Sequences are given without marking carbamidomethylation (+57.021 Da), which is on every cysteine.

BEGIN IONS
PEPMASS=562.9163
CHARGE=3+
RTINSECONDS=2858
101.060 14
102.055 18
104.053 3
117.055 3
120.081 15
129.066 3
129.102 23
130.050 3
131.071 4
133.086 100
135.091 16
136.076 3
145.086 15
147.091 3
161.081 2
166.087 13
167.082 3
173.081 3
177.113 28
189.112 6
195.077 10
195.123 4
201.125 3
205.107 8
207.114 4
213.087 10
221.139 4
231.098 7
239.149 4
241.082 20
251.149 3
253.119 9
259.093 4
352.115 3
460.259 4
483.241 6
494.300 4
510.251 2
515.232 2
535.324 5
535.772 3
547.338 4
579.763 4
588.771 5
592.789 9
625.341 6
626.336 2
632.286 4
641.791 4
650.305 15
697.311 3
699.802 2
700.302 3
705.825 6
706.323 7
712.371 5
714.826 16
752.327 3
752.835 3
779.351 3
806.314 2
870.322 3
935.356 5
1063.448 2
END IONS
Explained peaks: y1 +F 166.087; y2 +S 253.119; y4 +KL 494.300; y5 +M 625.341; y6 +S 712.371; y9++ +RDS 535.772; y10++ +N 592.789; y11++ +D 650.305; y12++ +E 714.826; y13++ +E 779.351; b2 +EE 259.093; y11-NH3++ 641.791; y12-H2O++ 705.825; b2-H2O 241.082; b7-H2O 870.322; b13-H2O++ 752.327; a1 102.055; a2 231.098; int(SMKL) 460.259; imm(M) 104.053; imm(F) 120.081; y12-H2O++ isotope 706.323; b13-H2O++ isotope 752.835
Candidates: {"EEEDNRDSSMKLSF": 0.99}
PTMs: none | Molecular formula: C68H107N19O29S | Share of listed intensity explained: 35% | Protein match: Chromogranin-A (CHGA, P10645) | Precursor neutral mass: 1685.727 Da | Order not fixed by the main ion series: R6-S8, K11-L12

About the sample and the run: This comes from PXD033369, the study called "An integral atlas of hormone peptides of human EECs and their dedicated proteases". This one is from Homo sapiens. Conditions of this sample: genotype: wild type. Take into account that no protease digestion was applied to these peptides. These spectra were measured on Orbitrap Exploris 480.